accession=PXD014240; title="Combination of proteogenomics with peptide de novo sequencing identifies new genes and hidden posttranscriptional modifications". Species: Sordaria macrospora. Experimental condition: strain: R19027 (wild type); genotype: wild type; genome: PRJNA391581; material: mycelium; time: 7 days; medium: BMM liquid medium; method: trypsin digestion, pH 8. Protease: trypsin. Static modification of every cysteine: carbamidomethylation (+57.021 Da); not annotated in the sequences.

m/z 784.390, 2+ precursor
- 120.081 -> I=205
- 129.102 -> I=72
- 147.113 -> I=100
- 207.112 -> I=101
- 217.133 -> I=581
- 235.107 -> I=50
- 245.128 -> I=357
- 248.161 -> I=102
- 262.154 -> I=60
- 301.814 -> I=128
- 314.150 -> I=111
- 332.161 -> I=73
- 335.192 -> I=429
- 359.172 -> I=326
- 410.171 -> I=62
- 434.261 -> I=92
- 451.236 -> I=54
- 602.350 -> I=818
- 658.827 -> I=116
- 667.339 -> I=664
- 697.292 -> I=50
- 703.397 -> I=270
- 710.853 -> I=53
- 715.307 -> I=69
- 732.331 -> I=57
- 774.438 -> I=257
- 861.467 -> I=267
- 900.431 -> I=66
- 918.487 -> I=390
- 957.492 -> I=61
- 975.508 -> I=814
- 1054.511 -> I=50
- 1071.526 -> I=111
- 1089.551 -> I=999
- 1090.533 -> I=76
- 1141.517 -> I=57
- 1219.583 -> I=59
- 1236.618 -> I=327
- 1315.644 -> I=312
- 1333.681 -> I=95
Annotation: y1 +K = 147.113, y2 +T = 248.161, y3 +S = 335.192, y4 +V = 434.261, y6 +PA = 602.350, y7 +T = 703.397, y8 +A = 774.438, y9 +S = 861.467, y10 +G = 918.487, y11 +G = 975.508, y12 +N = 1089.551, y13 +F = 1236.618, y14 +P = 1333.681, y14²⁺ = 667.339, y15²⁺ +S = 710.853, b2 +FS = 235.107, b3 +P = 332.161, y1-H2O = 129.102, y10-NH3²⁺ = 451.236, y11-H2O = 957.492, y13-NH3 = 1219.583, y14-NH3²⁺ = 658.827, b3-H2O = 314.150, a2 = 207.112, int. PF-CO = 217.133, int. PF = 245.128, int. PFN = 359.172, immonium F = 120.081
Match: FSPFNGGSATPAVSTK
Confidence: 0.99
Modifications: none | Chemical formula: C70H106N18O23 | Matched intensity: 88% | Bonds covered: 14 of 15 | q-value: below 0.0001 | Protein's organism: Sordaria macrospora | Residues the ladder does not order: P11-A12